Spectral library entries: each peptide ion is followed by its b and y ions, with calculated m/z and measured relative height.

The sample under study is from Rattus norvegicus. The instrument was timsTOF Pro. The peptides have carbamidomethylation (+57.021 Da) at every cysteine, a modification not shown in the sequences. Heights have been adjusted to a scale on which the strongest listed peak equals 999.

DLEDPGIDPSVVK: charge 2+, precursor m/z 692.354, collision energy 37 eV
BEGIN PEAKS
229.118	855 b2
358.161	999 b3
473.188	566 b4
529.334	746 y5
644.361	626 y6
814.467	590 y8
855.373	578 b8
911.520	698 y9
1026.547	590 y10
1155.589	518 y11
END PEAKS

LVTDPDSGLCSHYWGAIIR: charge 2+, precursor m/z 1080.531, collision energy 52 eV
BEGIN PEAKS
314.207	762 b3
715.425	762 y6
785.368	237 b8
878.488	999 y7
1102.579	575 y9
END PEAKS

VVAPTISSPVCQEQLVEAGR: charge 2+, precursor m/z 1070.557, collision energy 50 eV
BEGIN PEAKS
232.140	370 y2
270.181	455 b3
303.178	999 y3
367.234	123 b4
432.220	943 y4
468.282	528 b5
531.289	758 y5
581.366	959 b6
644.373	309 y6
668.398	247 b7
755.430	556 b8
772.431	337 y7
901.474	612 y8
951.551	544 b10
1029.532	281 y9
1111.582	180 b11
1189.563	657 y10
1288.631	101 y11
1368.683	107 b13
1385.684	528 y12
1472.716	292 y13
1496.741	174 b14
1559.748	320 y14
1672.832	157 y15
END PEAKS

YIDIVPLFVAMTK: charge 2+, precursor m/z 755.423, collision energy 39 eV
BEGIN PEAKS
379.201	618 y3
392.182	661 b3
450.238	144 y4
505.266	518 b4
549.307	431 y5
604.334	999 b5
696.375	510 y6
809.459	395 y7
906.512	546 y8
1005.580	338 y9
1118.664	345 y10
1233.691	518 y11
1363.733	331 b12
END PEAKS

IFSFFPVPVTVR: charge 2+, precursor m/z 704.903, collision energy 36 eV
BEGIN PEAKS
261.160	686 b2
495.260	306 b4
571.356	405 y5
642.329	306 b5
739.381	380 b6
767.477	999 y7
914.546	405 y8
1061.614	582 y9
1148.646	331 y10
END PEAKS

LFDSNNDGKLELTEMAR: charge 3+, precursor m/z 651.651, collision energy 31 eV
BEGIN PEAKS
261.160	426 b2
360.689	360 y6++
376.187	369 b3
377.197	778 y3
463.219	248 b4
481.752	213 y8++
496.228	219 b9++
506.239	219 y4
545.800	239 y9++
574.311	213 y10++
577.262	75 b5
607.287	334 y5
617.291	579 b11++
631.824	300 y11++
673.833	250 b12++
688.846	294 y12++
691.305	173 b6
720.371	328 y6
724.357	285 b13++
745.867	322 y13++
789.383	754 y14++
806.332	78 b7
846.896	999 y15++
849.413	360 y7
854.398	248 b15++
863.353	138 b8
920.431	820 y16++
962.498	176 y8
991.448	161 b9
1090.593	144 y9
1104.532	230 b10
1147.614	236 y10
1233.575	83 b11
1262.641	155 y11
1346.659	83 b12
END PEAKS

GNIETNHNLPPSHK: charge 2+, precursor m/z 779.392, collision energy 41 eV
BEGIN PEAKS
284.172	999 y2
285.156	749 b3
414.198	102 b4
515.246	715 b5
565.309	874 y5
766.348	397 b7
792.436	670 y7
929.495	579 y8
1144.586	772 y10
END PEAKS

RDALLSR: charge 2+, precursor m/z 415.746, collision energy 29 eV
BEGIN PEAKS
262.151	736 y2
272.135	330 b2
343.172	308 b3
375.235	774 y3
456.257	977 b4
488.319	608 y4
559.356	593 y5
569.341	421 b5
656.373	608 b6
674.383	999 y6
END PEAKS

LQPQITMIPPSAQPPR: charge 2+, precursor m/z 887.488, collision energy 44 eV
BEGIN PEAKS
339.203	999 b3
369.224	62 y3
580.345	403 b5
681.393	354 b6
752.405	403 y7
812.433	298 b7
849.458	707 y8
925.518	496 b8
962.542	211 y9
1093.582	174 y10
1307.714	186 y12
1532.825	149 y14
END PEAKS